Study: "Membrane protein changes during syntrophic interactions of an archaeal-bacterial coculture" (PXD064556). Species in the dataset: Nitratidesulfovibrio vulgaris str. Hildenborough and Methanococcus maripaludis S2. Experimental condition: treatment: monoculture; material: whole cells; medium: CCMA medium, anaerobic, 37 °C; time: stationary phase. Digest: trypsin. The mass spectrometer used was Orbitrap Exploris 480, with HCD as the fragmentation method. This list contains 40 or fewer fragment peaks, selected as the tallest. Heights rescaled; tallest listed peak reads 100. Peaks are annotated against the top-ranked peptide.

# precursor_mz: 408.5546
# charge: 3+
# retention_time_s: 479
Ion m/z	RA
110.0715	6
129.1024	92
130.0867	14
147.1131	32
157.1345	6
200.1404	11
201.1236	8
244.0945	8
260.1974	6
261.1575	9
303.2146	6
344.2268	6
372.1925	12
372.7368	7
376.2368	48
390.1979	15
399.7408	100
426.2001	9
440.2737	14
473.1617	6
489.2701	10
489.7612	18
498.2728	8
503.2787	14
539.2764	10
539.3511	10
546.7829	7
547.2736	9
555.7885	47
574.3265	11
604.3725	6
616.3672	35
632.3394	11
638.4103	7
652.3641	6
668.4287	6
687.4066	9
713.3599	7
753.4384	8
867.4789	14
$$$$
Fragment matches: 147.1131 (y1) | 303.2146 (y2) | 440.2737 (y3) | 638.4103 (y5) | 753.4384 (y6) | 867.4789 (y7) | 498.2728 (y8++) | 555.7885 (y9++) | 539.2764 (b9++) | 129.1024 (y1-H2O) | 130.0867 (y1-NH3) | 489.2701 (y8-H2O++) | 489.7612 (y8-NH3++) | 546.7829 (y9-H2O++) | 547.2736 (y9-NH3++) | 201.1236 (a2) | 473.1617 (int(DQND)) | 110.0715 (H immonium)
First choice: IDQNDVVHRK
Reliability: almost certain
Chemical formula: C51H86N18O17; Explained intensity: 47%; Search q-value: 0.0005; Protein match: Conserved hypothetical archaeal protein (MMP1243, Q6LXV3); Position in protein: 64-73; Species: Methanococcus maripaludis; Measured neutral mass: 1222.642 Da; Stretches of unproven order: none